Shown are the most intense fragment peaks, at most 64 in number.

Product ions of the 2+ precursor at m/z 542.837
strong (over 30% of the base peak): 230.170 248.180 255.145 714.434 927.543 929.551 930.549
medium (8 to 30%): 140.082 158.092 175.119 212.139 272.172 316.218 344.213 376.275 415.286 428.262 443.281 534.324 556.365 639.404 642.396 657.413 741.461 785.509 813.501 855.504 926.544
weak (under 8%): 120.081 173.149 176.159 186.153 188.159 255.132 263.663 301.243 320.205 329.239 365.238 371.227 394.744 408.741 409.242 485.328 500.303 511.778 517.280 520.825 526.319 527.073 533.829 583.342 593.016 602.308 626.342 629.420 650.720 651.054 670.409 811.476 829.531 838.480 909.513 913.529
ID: [+229.1629]-NVTLGVPR, 99%
Mods: a TMT 6/10/11-plex tag on the N-terminus
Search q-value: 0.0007
Peak annotations:
158.092  y1-NH3
175.119  y1
230.170  cleaved tag
255.145  y2-NH3
272.172  y2
316.218  a1
344.213  b1
371.227  int VTLG
415.286  a2
428.262  y4
443.281  b2
526.319  b3-H2O
533.829  precursor-H2O++
534.324  precursor-NH3++
629.420  a4
639.404  b4-H2O
642.396  y6
657.413  b4
714.434  b5
741.461  y7
785.509  a6
813.501  b6

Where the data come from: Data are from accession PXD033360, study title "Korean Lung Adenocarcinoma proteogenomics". Taxon: Homo sapiens. Sample details: material: lung tissue; clinical group: never-smoker lung adenocarcinoma without EGFR or ALK alteration; extract: tryptic peptides, high-pH reversed-phase fraction, global proteome; fraction: 4. enzyme=trypsin. Instrument: Q Exactive (fragmentation by HCD).